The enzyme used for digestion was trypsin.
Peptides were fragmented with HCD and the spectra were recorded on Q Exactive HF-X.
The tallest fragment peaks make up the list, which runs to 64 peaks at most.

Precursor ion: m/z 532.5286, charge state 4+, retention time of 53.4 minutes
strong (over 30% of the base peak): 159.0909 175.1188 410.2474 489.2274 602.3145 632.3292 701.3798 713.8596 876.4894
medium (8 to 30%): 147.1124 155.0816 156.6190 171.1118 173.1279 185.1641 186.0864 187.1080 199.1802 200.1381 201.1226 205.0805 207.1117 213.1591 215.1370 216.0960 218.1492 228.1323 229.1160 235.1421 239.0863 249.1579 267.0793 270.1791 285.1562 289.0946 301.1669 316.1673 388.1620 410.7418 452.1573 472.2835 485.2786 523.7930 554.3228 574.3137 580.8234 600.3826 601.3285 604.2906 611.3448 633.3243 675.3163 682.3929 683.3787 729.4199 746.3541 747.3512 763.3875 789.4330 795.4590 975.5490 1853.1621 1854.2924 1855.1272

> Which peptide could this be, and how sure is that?
KSSGEIVYCGQVFEKSPLR [secure]

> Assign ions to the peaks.
175.1188 y1, 185.1641 IV-CO internal, 186.0864 GQ internal, 213.1591 IV internal, 228.1323 y4-NH3++, 239.0863 YC-CO internal, 267.0793 YC internal, 285.1562 b3-H2O, 289.0946 CGQ internal, 388.1620 CGQV internal, 452.1573 YCGQ internal, 472.2835 y4, 489.2274 b5, 574.3137 a6, 580.8234 y10++, 600.3826 y5, 602.3145 b6, 632.3292 y11++, 683.3787 b7-H2O, 701.3798 b7, 713.8596 y12++, 729.4199 y6, 763.3875 y13++, 876.4894 y7, 975.5490 y8

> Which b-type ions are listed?
b5, b6 and b7.

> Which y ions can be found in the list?
y1, y4, y5, y6, y7, y8, y10, y11, y12 and y13.

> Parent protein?
Large ribosomal subunit protein eL20 (RPL18A, Q02543), residues 56 to 74.